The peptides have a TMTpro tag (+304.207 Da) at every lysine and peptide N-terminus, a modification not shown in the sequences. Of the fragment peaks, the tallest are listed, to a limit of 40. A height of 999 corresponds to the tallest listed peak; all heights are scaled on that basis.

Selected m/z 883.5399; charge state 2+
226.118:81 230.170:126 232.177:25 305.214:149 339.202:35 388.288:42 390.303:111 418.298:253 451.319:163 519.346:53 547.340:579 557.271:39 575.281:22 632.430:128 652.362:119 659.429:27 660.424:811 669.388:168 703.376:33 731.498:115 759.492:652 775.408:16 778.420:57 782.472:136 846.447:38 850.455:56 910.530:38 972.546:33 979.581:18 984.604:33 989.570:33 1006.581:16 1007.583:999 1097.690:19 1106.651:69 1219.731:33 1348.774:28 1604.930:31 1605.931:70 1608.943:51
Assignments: y1 (451.32); y2 (669.39); y3 (782.47); y4 (910.53); y5 (1007.58); y6 (1106.65); y7 (1219.73); y8 (1348.77); b1 (418.30); b2 (547.34); b3 (660.42); b4 (759.49); b6 (984.60); b7 (1097.69); y2-NH3 (652.36); a1 (390.30); a2 (519.35); a3 (632.43); a4 (731.50); int. PQ (226.12); int. PQI (339.20); int. PQIW[Dioxidation] (557.27); intact tag (305.21)
ID: LELVPQIW[Dioxidation]K (high)
PTMs: dioxidation on W8 | Calculated mass: 1765.0635 Da | Mass error: +1.0 ppm | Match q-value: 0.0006 | Protein: Small ribosomal subunit protein mS39 (Ptcd3, Q14C51) | Protein positions: 506-514 | Organism: Mus musculus | Neutral mass: 1765.065 Da | Stretches of unproven order: none

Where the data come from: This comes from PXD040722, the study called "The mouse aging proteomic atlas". The sample originates from Mus musculus. Conditions of this sample: strain: C57BL/6J; genotype: wild type; mixed in run: ages 6, 15, 24 and 30 months. enzyme=trypsin. Spectra from Orbitrap Fusion Lumos.